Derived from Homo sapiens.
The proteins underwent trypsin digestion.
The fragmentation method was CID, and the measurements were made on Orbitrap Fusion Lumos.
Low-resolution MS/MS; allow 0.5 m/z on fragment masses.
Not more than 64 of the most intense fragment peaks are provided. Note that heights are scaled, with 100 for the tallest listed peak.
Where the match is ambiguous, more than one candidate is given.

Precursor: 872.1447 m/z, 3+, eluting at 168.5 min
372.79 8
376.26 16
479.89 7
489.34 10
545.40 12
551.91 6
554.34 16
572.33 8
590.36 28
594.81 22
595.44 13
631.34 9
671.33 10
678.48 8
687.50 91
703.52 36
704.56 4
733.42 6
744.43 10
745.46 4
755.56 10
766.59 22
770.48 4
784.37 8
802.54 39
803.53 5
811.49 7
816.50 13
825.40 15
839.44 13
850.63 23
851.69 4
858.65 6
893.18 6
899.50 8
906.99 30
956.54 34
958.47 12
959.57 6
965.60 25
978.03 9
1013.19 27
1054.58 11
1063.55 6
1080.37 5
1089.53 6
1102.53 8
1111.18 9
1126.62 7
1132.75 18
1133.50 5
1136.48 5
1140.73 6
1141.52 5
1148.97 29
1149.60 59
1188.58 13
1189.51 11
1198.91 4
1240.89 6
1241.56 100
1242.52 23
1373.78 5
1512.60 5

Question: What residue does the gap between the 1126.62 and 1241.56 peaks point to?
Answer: Gap 114.94: aspartate (D), residue mass 115.03.

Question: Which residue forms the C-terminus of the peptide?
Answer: K (lysine).

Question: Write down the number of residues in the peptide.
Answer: Residues: 18.

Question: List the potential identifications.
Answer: (+229.16)-YYTIENLDPSSHYVITLK(+229.16)
Assignment confidence: 99%

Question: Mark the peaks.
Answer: 376.26 y1 | 489.34 y2 | 551.91 y7^2+ | 572.33 y3-H2O | 590.36 y3 | 595.44 y8^2+ | 678.48 y10-H2O^2+ | 687.50 y10^2+ | 703.52 y4 | 704.56 y4 isotope | 770.48 b4 | 802.54 y5 | 803.53 y5 isotope | 816.50 b12-H2O^2+ | 825.40 b12^2+ | 858.65 y13^2+ | 899.50 b5 | 906.99 b13^2+ | 956.54 b14^2+ | 965.60 y6 | 1013.19 b15^2+ | 1054.58 b16-H2O^2+ | 1063.55 b16^2+ | 1111.18 b17-H2O^2+ | 1126.62 b7 | 1241.56 b8 | 1242.52 b8 isotope | 1373.78 y10 | 1512.60 b11